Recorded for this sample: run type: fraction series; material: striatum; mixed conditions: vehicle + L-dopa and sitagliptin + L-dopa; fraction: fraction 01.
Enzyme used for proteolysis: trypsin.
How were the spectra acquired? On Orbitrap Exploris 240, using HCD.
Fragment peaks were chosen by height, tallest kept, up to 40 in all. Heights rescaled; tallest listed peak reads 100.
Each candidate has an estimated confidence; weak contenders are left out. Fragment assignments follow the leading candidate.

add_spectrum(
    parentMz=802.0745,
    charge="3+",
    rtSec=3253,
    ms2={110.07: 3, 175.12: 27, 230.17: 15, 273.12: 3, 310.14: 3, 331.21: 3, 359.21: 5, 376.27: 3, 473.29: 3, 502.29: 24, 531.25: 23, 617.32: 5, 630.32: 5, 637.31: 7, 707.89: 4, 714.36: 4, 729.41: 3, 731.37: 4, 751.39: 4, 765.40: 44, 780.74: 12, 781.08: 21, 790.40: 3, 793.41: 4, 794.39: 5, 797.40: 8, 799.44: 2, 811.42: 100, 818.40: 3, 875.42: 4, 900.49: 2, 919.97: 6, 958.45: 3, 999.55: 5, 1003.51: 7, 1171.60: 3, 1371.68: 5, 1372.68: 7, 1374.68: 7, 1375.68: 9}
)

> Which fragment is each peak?
mz,ion
811.42,y7
765.40,y11++
175.12,y1
502.29,y4
531.25,b3
781.08,precursor-CH4SO+++ isotope
230.17,tag ion
780.74,precursor-CH4SO+++
797.40,b11++
637.31,int(PPDVLD)
630.32,b4
617.32,y5
794.39,y7-NH3
359.21,b1
714.36,y6
793.41,y7-H2O
731.37,b5
875.42,b7
473.29,int(K[TMT6plex]D)
273.12,y2-NH3
958.45,b8-CH4SO
310.14,int(DPP)
331.21,a1
790.40,a6
818.40,b6

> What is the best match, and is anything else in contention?
[TMT6plex]-EGDVTSGM[Oxidation]VK[TMT6plex]DPPDVLDR
Posterior probability: 99%

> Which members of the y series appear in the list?
y1, y4, y5, y6, y7 and y11.

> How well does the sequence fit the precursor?
-14.2 ppm, based on a calculated m/z of 802.0859.